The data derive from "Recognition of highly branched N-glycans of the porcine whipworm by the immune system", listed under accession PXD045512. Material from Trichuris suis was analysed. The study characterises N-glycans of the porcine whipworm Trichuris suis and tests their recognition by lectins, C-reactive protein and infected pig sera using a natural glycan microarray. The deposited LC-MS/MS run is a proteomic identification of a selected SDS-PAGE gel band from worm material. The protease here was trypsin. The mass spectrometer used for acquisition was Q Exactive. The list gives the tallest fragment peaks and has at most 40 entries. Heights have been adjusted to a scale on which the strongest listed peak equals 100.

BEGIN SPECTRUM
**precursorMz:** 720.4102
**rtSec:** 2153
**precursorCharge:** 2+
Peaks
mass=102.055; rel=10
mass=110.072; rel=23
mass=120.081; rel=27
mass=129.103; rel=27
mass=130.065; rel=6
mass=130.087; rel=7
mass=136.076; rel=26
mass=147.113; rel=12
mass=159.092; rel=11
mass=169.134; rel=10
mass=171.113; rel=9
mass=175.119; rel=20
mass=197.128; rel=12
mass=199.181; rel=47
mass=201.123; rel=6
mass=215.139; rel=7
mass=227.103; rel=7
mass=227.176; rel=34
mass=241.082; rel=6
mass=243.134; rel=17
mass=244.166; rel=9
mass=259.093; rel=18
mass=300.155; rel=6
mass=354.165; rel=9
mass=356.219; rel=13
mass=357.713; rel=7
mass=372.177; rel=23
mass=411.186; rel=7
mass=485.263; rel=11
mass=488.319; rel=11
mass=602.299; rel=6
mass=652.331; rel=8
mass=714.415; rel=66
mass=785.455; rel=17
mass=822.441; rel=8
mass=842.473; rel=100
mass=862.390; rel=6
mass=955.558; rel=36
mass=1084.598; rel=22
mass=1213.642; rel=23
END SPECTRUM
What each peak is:
175.119 → y1 +R
488.319 → y4 +LSI
714.415 → y6 +PE
357.713 → y6++
785.455 → y7 +A
842.473 → y8 +G
955.558 → y9 +L
1084.598 → y10 +E
1213.642 → y11 +E
227.176 → b2 +LL
356.219 → b3 +E
485.263 → b4 +E
199.181 → a2
171.113 → int LG
201.123 → int LS
215.139 → int LE-CO
227.103 → int PE
241.082 → int EE-H2O
243.134 → int LE
259.093 → int EE
300.155 → int ELG
354.165 → int LEE-H2O
372.177 → int LEE
102.055 → Imm-E
Peptide call: LLEELGAPELSIR
Confidence: very strong, 99%
PTMs: none
Molecular formula: C64H110N16O21
Explained intensity: 72%
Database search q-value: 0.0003
From protein: Alpha-2-macroglobulin RAP C-terminal domain-containing protein (M513_01564, A0A085NAS1)
Residues: 98-110
Taxon: Trichuris suis
Precursor neutral mass: 1438.806 Da